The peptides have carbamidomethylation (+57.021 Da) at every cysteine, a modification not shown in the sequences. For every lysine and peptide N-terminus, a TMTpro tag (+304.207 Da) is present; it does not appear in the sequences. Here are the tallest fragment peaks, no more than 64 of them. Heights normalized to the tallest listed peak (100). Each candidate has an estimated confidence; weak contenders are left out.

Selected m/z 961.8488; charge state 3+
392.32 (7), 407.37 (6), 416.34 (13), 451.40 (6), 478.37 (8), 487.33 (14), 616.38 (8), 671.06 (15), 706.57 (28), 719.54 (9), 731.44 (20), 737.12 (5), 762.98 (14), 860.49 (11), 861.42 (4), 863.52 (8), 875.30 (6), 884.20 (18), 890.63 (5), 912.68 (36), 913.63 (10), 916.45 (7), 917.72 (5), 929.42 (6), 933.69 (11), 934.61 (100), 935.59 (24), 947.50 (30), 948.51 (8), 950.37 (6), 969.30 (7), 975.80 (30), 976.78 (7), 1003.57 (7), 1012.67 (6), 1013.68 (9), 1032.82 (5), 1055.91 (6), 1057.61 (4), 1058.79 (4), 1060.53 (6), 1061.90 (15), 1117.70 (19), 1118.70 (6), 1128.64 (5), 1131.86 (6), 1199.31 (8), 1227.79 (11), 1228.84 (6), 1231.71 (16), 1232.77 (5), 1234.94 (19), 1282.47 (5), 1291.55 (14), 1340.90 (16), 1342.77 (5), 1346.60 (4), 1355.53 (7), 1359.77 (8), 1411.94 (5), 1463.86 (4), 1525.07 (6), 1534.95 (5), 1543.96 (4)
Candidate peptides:
1. SPSWTAPPVIALQNGLSEDEALQR [99%]
Mods: only the fixed ones
Share of listed intensity explained: 80%
Cleavages seen: 19 of 23
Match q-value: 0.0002
Source protein: AN1-type zinc finger protein 2B (ZFAND2B, Q8WV99)
Observed mass: 2882.525 Da
Order not shown by the fragments: P2-W4, Q23-R24
Assigned peaks:
mz,ion
392.32,b1
416.34,y3
487.33,y4
616.38,y5
671.06,b10++
706.57,b11++
731.44,y6
737.12,y13++
762.98,b12++
860.49,y7
861.42,y7 iso1
863.52,b5
884.20,b14++
912.68,b15++
929.42,y8-H2O
934.61,b6
935.59,b6 iso1
947.50,y8
948.51,y8 iso1
969.30,b16++
975.80,y18++
1012.67,b17++
1013.68,b7-H2O
1060.53,y9
1061.90,y20++
1117.70,y10
1118.70,y10 iso1
1128.64,b8
1199.31,b20++
1227.79,b9
1228.84,b9 iso1
1231.71,y11
1232.77,y11 iso1
1234.94,b21++
1291.55,b22++
1340.90,b10
1359.77,y12
1411.94,b11
1525.07,b12
1543.96,y14

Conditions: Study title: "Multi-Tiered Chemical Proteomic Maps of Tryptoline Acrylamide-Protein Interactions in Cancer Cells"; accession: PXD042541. The sample was sourced from Homo sapiens. Sample conditions: strain: Ramos; material: cells. Digestion protease: trypsin. The experiment used CID for fragmentation. Low-resolution MS/MS; allow 0.5 m/z on fragment masses.